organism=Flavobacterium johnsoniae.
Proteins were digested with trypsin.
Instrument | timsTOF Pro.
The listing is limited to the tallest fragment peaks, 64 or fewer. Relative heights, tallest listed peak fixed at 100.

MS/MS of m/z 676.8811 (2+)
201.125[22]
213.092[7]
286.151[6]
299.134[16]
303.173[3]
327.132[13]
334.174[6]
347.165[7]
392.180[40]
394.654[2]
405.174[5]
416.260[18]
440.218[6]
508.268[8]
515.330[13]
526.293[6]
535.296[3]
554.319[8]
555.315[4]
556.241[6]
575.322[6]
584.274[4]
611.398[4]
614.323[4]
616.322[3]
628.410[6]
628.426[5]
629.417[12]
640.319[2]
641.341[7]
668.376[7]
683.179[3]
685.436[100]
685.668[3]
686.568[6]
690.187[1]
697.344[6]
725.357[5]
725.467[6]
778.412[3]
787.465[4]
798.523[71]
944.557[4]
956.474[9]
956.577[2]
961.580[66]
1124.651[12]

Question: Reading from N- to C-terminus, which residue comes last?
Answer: Arginine [R].

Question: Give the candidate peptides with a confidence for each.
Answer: DLYYLGLVLQR - very strong, 99%

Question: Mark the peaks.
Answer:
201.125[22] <a2>
213.092[7] <?>
286.151[6] <y2-NH3>
299.134[16] <?>
303.173[3] <y2>
327.132[13] <internal-YY>
334.174[6] <internal-YLG>
347.165[7] <?>
392.180[40] <b3>
394.654[2] <?>
405.174[5] <?>
416.260[18] <y3>
440.218[6] <internal-LYY>
508.268[8] <?>
515.330[13] <y4>
526.293[6] <?>
535.296[3] <?>
554.319[8] <y9-NH3++>
555.315[4] <?>
556.241[6] <?>
575.322[6] <?>
584.274[4] <?>
611.398[4] <y5-NH3>
614.323[4] <?>
616.322[3] <?>
628.410[6] <y5>
628.426[5] <?>
629.417[12] <?>
640.319[2] <?>
641.341[7] <?>
668.376[7] <p-NH3++>
683.179[3] <?>
685.436[100] <y6>
685.668[3] <?>
686.568[6] <?>
690.187[1] <?>
697.344[6] <?>
725.357[5] <b6>
725.467[6] <?>
778.412[3] <?>
787.465[4] <?>
798.523[71] <y7>
944.557[4] <y8-NH3>
956.474[9] <?>
956.577[2] <?>
961.580[66] <y8>
1124.651[12] <y9>

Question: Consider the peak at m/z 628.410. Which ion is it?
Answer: The m/z 628.410 peak is y5, meaning the last 5 residues (LVLQR), charge 1+.